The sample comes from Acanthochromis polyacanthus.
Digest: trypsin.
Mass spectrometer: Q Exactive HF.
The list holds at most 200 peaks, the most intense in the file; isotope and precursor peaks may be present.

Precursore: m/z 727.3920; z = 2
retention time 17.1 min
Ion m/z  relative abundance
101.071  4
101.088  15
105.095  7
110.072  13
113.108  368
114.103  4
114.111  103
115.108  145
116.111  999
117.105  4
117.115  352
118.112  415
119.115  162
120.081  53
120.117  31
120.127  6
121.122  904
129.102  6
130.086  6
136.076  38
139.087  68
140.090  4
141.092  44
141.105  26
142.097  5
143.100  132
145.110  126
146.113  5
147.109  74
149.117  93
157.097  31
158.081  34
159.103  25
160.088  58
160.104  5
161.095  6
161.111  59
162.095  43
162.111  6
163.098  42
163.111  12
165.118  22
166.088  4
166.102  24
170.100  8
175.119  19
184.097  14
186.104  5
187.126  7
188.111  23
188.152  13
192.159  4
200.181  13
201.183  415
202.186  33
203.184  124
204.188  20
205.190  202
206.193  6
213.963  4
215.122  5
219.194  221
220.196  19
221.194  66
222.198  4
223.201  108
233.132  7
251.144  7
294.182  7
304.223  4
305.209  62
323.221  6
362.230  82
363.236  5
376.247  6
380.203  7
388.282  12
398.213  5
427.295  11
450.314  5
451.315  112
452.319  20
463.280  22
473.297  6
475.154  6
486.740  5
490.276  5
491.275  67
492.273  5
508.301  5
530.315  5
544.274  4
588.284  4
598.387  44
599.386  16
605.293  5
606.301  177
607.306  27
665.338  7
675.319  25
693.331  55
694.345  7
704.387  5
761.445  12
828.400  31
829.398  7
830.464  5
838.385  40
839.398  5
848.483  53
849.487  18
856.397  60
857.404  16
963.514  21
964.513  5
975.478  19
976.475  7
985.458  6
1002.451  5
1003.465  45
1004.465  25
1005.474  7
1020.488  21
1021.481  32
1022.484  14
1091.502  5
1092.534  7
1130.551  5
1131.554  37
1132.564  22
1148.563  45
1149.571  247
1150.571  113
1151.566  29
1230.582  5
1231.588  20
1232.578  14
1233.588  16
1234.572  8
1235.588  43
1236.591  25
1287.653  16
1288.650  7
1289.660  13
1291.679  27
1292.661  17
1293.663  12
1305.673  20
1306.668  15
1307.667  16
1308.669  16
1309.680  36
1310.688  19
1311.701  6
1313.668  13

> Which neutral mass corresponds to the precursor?
1452.769 Da, which is the difference m/z − 1.00728 multiplied by 2.

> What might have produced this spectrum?
1. [+304.2054]-GEDSYFK[+304.2054]: confident

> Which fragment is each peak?
113.11 is tag reporter, 114.10 is tag reporter, 114.11 is tag reporter, 115.11 is tag reporter, 116.11 is tag reporter, 117.11 is tag reporter, 117.12 is tag reporter, 118.11 is tag reporter, 119.12 is tag reporter, 120.12 is tag reporter, 121.12 is tag reporter, 136.08 is Y immonium, 305.21 is intact tag, 362.23 is b1, 363.24 is b1 isotope, 451.32 is y1, 452.32 is y1 isotope, 463.28 is a2, 491.28 is b2, 588.28 is b3-H2O, 598.39 is y2, 599.39 is y2 isotope, 606.30 is b3, 607.31 is b3 isotope, 665.34 is a4, 675.32 is b4-H2O, 693.33 is b4, 761.45 is y3, 828.40 is a5, 829.40 is a5 isotope, 830.46 is y4-H2O, 838.39 is b5-H2O, 848.48 is y4, 849.49 is y4 isotope, 856.40 is b5, 857.40 is b5 isotope, 963.51 is y5, 964.51 is y5 isotope, 985.46 is b6-H2O, 1003.47 is b6, 1004.47 is b6 isotope, 1005.47 is b6 2nd isotope, 1092.53 is y6

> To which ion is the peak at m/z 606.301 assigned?
mz=606.301; ion=b3; description=the first 3 residues (GED), charge 1+

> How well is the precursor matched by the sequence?
Against the calculated m/z of 727.3928, the error is -1.1 ppm.